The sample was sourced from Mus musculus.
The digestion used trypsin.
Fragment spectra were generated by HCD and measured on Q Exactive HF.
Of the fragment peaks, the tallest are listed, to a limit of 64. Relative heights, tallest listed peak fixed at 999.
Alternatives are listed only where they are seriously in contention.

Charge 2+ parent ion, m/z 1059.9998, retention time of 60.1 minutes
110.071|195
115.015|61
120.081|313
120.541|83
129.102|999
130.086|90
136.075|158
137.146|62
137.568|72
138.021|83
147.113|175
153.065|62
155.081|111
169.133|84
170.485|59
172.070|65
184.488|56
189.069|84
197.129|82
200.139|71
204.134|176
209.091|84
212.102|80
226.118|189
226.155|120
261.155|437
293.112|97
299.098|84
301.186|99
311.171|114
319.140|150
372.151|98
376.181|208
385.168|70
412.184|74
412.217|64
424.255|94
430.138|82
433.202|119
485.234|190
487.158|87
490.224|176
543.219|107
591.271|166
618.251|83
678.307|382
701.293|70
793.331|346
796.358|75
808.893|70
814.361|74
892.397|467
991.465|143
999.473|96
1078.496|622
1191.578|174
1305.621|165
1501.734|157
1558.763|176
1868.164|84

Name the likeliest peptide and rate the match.
LSGDGMGPVNISVVN[Deamidated]STGGN[Deamidated]GGK [0.99]

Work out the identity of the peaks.
129.10  y1-H2O
130.09  y1-NH3
147.11  y1
155.08  GP internal
169.13  PV-CO internal
189.07  GM internal
197.13  PV internal
204.13  y2
261.16  y3
311.17  PVN internal
376.18  y4
412.18  b5-H2O
424.26  PVNI internal
433.20  y5
490.22  y6
543.22  b6-H2O
591.27  y7
618.25  b7
678.31  y8
793.33  y9
796.36  b9-H2O
892.40  y10
991.47  y11
1078.50  y12
1191.58  y13
1305.62  y14
1501.73  y16
1558.76  y17

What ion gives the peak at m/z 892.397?
m/z 892.397: y10, the last 10 residues (VNSTGGNGGK), charge 1+.

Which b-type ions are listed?
b7.

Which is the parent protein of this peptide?
Keratin, type II cytoskeletal 7 (Krt7, Q9DCV7), residues 397 to 419.

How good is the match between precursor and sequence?
Calculated m/z: 1060.0022; error: -2.3 ppm.